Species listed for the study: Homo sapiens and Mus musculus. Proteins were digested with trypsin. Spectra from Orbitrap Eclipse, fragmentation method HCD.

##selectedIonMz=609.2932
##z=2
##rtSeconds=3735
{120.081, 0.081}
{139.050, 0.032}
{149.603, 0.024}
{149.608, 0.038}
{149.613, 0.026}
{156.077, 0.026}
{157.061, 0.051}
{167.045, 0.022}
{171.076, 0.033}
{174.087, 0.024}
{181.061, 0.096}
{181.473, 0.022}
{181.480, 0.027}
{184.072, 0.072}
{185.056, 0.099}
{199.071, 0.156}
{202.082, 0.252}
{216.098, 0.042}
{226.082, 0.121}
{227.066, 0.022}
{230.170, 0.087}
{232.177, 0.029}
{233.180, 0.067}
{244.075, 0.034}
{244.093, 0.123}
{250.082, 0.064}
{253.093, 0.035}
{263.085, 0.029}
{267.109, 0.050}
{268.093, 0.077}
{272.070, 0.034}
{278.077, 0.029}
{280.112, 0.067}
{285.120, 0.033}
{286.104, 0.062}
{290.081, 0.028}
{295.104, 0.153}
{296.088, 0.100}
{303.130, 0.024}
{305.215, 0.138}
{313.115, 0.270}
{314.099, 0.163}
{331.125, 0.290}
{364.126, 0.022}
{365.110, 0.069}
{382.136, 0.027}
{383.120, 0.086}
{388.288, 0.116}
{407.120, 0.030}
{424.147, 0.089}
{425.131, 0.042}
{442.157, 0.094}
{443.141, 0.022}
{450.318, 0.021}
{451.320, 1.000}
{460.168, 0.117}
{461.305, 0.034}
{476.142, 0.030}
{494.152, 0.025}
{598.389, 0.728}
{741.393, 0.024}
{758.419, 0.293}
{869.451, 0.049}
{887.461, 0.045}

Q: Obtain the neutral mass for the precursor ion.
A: (m/z − 1.00728) × 2 = 1216.572 Da.

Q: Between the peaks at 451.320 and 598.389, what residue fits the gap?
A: The separation is 147.069, consistent with phenylalanine (F) at residue mass 147.068.

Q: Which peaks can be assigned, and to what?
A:
451.32,y_1 +K(+304.21)
598.39,y_2 +F
758.42,y_3 +C(+57.02)
887.46,y_4 +E
331.13,b_3 +(+42.01)-SSN
460.17,b_4 +E
741.39,y_3-NH3
869.45,y_4-H2O
199.07,b_2-H2O
313.12,b_3-H2O
314.10,b_3-NH3
442.16,b_4-H2O
443.14,b_4-NH3
303.13,a_3
174.09,int(SN-CO)
184.07,int(SN-H2O)
202.08,int(SN)
216.10,int(NE-CO)
226.08,int(NE-H2O)
244.09,int(NE)
272.07,int(EC(+57.02)-H2O)
290.08,int(EC(+57.02))
120.08,imm. F
305.22,intact tag

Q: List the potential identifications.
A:
1) (+42.01)-SSNEC(+57.02)FK(+304.21) [0.95]

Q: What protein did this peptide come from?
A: CCHC-type zinc finger nucleic acid binding protein (CNBP, P62633, Homo sapiens), residues 2 to 8; it is shared, with other genes numbering 1.

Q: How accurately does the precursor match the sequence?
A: Theory gives m/z 609.2932; the error is then 0.0 ppm.

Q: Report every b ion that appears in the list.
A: b3 and b4.